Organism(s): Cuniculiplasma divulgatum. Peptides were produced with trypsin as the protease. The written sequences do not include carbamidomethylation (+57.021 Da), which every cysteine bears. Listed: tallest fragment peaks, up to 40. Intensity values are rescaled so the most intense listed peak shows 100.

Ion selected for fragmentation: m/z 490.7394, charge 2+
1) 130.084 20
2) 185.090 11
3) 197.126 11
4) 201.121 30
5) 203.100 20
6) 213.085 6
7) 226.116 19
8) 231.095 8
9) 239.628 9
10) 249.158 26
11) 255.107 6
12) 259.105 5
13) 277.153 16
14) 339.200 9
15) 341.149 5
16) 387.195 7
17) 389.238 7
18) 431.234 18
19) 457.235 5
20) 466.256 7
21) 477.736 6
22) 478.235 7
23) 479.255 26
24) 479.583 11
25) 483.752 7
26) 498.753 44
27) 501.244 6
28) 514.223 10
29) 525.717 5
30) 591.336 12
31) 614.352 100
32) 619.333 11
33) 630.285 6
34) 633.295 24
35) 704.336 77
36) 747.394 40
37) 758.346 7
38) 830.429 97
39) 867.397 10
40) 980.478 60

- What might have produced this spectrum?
  LYASDAANR
Assignment confidence: 90%

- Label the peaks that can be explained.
  249.158 [a2]; 277.153 [b2]; 431.234 [y4]; 633.295 [y6]; 704.336 [y7]; 867.397 [y8]; 980.478 [precursor]

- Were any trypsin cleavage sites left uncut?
  Count: 0.

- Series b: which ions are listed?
  b2.

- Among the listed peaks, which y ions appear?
  y4, y6, y7 and y8.